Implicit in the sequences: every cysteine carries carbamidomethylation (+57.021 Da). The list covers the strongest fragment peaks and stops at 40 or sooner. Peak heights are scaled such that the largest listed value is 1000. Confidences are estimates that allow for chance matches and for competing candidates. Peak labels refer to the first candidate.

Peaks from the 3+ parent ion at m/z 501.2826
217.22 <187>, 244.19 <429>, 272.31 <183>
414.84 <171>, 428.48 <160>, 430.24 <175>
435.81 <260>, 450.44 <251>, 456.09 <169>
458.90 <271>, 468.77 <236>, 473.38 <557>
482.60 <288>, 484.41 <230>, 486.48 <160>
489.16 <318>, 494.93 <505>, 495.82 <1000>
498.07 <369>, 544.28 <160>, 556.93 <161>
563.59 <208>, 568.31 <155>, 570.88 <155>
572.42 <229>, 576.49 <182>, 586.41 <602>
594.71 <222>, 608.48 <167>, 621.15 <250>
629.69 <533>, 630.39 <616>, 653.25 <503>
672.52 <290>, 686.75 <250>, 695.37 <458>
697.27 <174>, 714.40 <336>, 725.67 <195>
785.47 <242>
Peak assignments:
- 244.19: y2
- 458.90: b9^2
- 473.38: y5
- 484.41: b5-H2O
- 544.28: y11^2
- 586.41: y6
- 608.48: y12^2
- 629.69: b13^2
- 672.52: y13^2
- 714.40: y7
- 785.47: y8
Putative peptide: SAKKSSQAQISAAPK (prob. 99%)
Modifications: none
Calculated mass: 1500.8260 Da
Error: -0.0 ppm
Explained intensity: 32%
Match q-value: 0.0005
Protein's organism: Pogona vitticeps
Order not fixed by the main ion series: S1-A2, S5-Q7, S11-A13, P14-K15

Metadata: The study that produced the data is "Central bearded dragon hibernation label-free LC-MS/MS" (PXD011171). Organism: Pogona vitticeps. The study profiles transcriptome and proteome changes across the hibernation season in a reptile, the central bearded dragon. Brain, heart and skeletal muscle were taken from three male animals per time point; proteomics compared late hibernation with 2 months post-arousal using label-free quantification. The peptides come from proteins digested with trypsin. Source instrument: Orbitrap Fusion Lumos. Expect fragment mass errors of up to 0.5 m/z.